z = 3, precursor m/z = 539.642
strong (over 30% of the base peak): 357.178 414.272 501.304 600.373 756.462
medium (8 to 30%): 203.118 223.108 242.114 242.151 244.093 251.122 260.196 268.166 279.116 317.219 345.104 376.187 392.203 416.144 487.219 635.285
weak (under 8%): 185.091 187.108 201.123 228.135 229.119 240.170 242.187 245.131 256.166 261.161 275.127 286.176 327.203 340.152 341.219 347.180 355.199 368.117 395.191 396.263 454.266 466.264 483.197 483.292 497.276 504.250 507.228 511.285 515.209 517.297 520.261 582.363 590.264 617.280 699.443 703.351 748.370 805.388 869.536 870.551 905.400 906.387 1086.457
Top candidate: FMLQDLLGVVSPGLK
Conf.: near certain
Mods: none
Theoretical neutral mass: 1615.9008 Da
Matched intensity: 75%
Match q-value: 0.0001
Precursor neutral mass: 1615.904 Da
Residues the ladder does not order: F1-M2, L14-K15
Ion assignments:
- int. SP, 185.09
- int. VS, 187.11
- int. DL-CO, 201.12
- int. DL, 229.12
- int. SPG, 242.11
- y(5)-H2O²⁺, 242.15
- y(2)-H2O, 242.19
- int. QD, 244.09
- int. ML, 245.13
- a(2), 251.12
- int. GVV, 256.17
- y(2), 260.20
- int. PGL, 268.17
- b(2), 279.12
- int. VVS, 286.18
- y(3), 317.22
- y(7)-H2O²⁺, 341.22
- int. SPGL, 355.20
- int. LQD, 357.18
- b(3), 392.20
- y(4)-H2O, 396.26
- y(4), 414.27
- y(5)-H2O, 483.29
- y(5), 501.30
- b(4), 520.26
- y(6)-H2O, 582.36
- y(6), 600.37
- b(5)-H2O, 617.28
- b(5), 635.29
- y(7), 699.44
- b(6), 748.37
- y(8), 756.46

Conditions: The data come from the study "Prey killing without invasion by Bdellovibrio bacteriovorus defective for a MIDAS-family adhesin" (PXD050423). For digestion, trypsin was used. Instrument: Q Exactive; fragmentation: HCD.